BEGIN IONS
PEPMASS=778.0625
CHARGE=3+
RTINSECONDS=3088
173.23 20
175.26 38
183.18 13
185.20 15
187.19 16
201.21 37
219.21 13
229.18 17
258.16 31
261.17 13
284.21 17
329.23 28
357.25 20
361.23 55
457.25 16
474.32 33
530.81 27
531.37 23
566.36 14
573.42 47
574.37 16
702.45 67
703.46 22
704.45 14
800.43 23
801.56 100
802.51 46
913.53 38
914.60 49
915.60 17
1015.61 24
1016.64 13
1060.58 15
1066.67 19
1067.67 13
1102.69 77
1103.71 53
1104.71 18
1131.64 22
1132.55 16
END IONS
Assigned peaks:
175.26	y1
361.23	y3
474.32	y4
573.42	y5
702.45	y6
801.56	y7
914.60	y8
1015.61	y9
1102.69	y10
1066.67	y20²⁺
201.21	b2
258.16	b3
357.25	b4
800.43	b8
913.53	b9
1060.58	b10
530.81	b10²⁺
566.36	b11²⁺
183.18	b2-H2O
173.23	a2
329.23	a4
574.37	y5 iso1
703.46	y6 iso1
915.60	y8 iso1
1016.64	y9 iso1
1103.71	y10 iso1
Leading candidate: AEGVQEDALM(+15.99)AVSTLVEVLGER, high
Modified residues: oxidation on M10 | Formula: C98H166N26O37S | Monoisotopic mass: 2331.1628 Da | Share of listed intensity explained: 78% | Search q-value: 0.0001 | Organism: Apis mellifera | Measured neutral mass: 2331.166 Da | Residues whose order the peaks leave open: A1-E2, Q5-A8, G20-E21

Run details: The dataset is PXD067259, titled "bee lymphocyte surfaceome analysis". The sample was sourced from Apis mellifera. The study maps the cell surface proteome (surfaceome) of honey bee hemocytes to catalogue proteins that mediate immune cell interactions. Hemocytes were shaved with trypsin to release surface peptides, which were analysed by shotgun proteomics alongside transcriptomics. The sample: material: hemocytes; extract: cell-surface tryptic shaving peptides. The digesting enzyme was trypsin. Instrument: Orbitrap Exploris 240; fragmentation: HCD. Fragments were measured at unit resolution, so match them within 0.5 m/z.